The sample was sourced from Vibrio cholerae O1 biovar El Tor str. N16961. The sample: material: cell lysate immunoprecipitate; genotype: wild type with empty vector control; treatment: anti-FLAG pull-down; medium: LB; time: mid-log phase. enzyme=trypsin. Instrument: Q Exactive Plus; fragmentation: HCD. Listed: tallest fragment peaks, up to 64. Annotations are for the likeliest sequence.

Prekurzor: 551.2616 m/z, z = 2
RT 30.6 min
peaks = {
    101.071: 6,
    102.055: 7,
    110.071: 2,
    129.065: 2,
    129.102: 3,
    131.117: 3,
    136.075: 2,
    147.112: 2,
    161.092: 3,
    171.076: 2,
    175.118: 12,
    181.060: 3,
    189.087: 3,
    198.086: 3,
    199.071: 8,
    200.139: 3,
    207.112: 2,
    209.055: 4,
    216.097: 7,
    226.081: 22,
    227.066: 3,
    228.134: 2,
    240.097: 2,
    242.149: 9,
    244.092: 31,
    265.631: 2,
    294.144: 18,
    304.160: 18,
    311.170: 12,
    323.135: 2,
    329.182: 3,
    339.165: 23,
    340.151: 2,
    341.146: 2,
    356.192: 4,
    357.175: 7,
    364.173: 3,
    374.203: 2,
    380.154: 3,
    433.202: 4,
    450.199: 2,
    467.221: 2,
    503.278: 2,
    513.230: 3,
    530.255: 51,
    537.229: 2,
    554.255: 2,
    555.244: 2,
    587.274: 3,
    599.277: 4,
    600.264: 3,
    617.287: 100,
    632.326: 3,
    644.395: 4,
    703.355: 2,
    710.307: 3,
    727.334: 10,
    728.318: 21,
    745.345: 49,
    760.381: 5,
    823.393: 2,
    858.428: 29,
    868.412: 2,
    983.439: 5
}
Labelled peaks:
  175.118 y1 +R
  304.160 y2 +E
  433.202 y3 +E
  530.255 y4 +P
  265.631 y4(2+)
  617.287 y5 +S
  745.345 y6 +Q
  858.428 y7 +L
  244.092 b2 +EN
  357.175 b3 +L
  513.230 y4-NH3
  599.277 y5-H2O
  600.264 y5-NH3
  727.334 y6-H2O
  728.318 y6-NH3
  364.173 y6-H2O(2+)
  226.081 b2-H2O
  227.066 b2-NH3
  339.165 b3-H2O
  340.151 b3-NH3
  467.221 b4-H2O
  554.255 b5-H2O
  555.244 b5-NH3
  102.055 a1
  216.097 a2
  329.182 a3
  200.139 NL-CO internal
  228.134 NL internal
  242.149 LQ internal
  356.192 NLQ internal
  101.071 immonium Q
First choice: ENLQSPEER
Estimated confidence: firm
Chemical formula: C44H72N14O19; Intensity explained: 79%; From protein: Succinate dehydrogenase iron-sulfur subunit (VC_2088, Q9KQB2); Taxon: Vibrio cholerae; Measured neutral mass: 1100.509 Da; Order taken from the database: E1-N2